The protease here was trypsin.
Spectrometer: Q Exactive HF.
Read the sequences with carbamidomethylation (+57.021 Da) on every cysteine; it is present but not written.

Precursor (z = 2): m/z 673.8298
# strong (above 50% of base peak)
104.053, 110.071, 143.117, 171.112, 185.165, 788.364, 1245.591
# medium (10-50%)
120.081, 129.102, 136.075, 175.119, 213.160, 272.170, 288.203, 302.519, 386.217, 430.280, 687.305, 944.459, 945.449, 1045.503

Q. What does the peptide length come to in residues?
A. Number of residues: 12.

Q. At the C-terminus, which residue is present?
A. R, that is, arginine.

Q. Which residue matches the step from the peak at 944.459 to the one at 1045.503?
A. The spacing comes out at 101.044. That corresponds to threonine (T), residue mass 101.048.

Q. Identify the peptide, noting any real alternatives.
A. VAMTGVTWDNPR (0.99)

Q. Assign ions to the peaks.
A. 175.12 (y1) | 272.17 (y2) | 386.22 (y3) | 788.36 (y6) | 944.46 (y8) | 1045.50 (y9) | 171.11 (b2) | 143.12 (a2) | 104.05 (imm(M))

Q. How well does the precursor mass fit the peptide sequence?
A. From the calculated m/z, 673.8297, an error of +0.1 ppm follows.

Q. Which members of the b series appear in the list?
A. b2.